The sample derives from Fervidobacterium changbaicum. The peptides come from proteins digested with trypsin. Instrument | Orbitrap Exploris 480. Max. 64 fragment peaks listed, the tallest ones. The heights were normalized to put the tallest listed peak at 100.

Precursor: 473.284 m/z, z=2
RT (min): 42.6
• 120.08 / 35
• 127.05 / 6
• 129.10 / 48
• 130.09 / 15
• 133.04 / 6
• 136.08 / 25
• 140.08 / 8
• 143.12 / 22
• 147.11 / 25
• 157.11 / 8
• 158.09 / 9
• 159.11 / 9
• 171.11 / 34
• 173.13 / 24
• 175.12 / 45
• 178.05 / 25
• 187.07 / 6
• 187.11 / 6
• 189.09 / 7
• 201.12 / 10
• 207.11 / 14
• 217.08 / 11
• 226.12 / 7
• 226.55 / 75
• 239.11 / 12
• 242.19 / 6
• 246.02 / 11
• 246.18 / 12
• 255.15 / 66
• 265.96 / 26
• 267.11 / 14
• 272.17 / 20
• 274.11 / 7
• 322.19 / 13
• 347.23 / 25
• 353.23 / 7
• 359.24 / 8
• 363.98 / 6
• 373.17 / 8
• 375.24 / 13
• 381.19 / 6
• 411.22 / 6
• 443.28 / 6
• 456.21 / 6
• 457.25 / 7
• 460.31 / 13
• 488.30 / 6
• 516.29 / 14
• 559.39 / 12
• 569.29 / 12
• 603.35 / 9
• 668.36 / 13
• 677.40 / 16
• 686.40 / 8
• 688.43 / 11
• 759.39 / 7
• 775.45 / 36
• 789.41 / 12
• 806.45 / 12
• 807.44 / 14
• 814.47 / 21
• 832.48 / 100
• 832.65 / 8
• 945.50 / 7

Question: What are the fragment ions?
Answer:
mz,ion
832.48,y(8)
129.10,y(1)-H2O
775.45,y(7)
171.11,b(2)
347.23,y(3)
147.11,y(1)
143.12,a(2)
814.47,y(8)-H2O
130.09,y(1)-NH3
460.31,y(4)
246.18,y(2)
559.39,y(5)
688.43,y(6)
373.17,internal GSEV

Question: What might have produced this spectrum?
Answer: IGSEVLTVK
Confidence: 0.99

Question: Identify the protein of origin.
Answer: TldD/PmbA family protein (CBS1_07070, A0ABX5QSS2), residues 262 to 270.

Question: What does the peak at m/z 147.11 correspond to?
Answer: m/z 147.11 corresponds to y(1), i.e. the last residue (K), charge 1+.